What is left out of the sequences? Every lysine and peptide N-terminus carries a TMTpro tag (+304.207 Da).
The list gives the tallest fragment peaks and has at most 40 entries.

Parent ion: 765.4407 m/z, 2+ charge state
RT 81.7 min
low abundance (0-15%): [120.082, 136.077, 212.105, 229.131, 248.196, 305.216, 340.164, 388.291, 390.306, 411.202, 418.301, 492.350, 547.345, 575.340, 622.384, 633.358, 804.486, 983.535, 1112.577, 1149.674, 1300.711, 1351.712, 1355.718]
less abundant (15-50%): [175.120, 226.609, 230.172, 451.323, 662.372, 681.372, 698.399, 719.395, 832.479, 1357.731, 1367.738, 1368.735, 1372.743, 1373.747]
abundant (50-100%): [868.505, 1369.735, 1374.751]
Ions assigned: y1 at 175.120, y6 at 698.399, y8 at 868.505, y9 at 983.535, y10 at 1112.577, b1 at 418.301, b2 at 547.345, b3 at 662.372, b4 at 719.395, b5 at 832.479, y6-NH3 at 681.372, a1 at 390.306, a5 at 804.486, int PNQ at 340.164, int PNQA at 411.202, cleaved tag at 305.216
Possible sequences:
* LEDGIPNQALR (very high, 99%)
Molecular formula: C60[13C]7H113N17[15N]2O21; Explained intensity: 42%; Measured neutral mass: 1528.867 Da

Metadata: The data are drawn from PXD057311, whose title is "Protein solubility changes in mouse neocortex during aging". Material from Mus musculus was analysed. Sample conditions: run type: fraction series; material: neocortex; fraction: basic pH fraction 54. Proteolysis was carried out with trypsin. Instrument: Orbitrap Exploris 480, HCD.